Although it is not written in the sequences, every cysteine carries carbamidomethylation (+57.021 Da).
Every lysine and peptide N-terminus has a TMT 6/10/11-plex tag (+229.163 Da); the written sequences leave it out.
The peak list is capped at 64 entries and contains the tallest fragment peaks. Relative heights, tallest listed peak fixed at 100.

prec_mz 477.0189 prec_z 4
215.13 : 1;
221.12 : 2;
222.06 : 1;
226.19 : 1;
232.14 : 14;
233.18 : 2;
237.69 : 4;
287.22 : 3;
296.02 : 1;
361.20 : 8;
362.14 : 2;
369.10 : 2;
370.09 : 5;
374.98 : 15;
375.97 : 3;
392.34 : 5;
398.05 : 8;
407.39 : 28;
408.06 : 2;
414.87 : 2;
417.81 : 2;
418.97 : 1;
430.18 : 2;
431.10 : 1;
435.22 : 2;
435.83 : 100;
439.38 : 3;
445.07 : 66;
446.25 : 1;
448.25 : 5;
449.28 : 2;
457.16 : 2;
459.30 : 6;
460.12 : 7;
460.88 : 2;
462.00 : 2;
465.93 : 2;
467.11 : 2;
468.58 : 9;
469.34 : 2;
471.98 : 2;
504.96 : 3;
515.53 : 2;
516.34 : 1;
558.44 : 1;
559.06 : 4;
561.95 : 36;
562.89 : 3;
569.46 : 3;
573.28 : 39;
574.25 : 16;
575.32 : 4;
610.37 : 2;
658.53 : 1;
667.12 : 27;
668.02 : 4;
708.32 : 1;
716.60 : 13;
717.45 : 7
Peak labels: y2 (232.14) | y3 (361.20) | y5 (573.28) | y7^2 (392.34) | b7^2 (561.95) | b7^3 (374.98) | b8^3 (407.39) | b9^2 (667.12) | b9^3 (445.07) | b10^2 (716.60) | y3+i (362.14) | y5+i (574.25)
Possible sequences:
1. LEVHYHNPLVIEGR - secure, 99%
Modifications: only the fixed ones | Formula: C84[13C]4H138N23[15N]O23 | Theoretical neutral mass: 1904.0471 Da | Share of listed intensity explained: 54% | Bond coverage: 6 of 13 | Neutral mass: 1904.046 Da

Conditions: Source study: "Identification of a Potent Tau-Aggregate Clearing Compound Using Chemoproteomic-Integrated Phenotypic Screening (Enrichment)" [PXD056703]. The sample was obtained from Homo sapiens. Sample details: strain: SH-SY5Y; material: cell lysate; extract: streptavidin enrichment of probe-labelled proteins. Proteolytic enzyme: trypsin. The measurements used Orbitrap Fusion Lumos as the mass spectrometer and CID for fragmentation. MS2 resolution: low (0.5 m/z tolerance).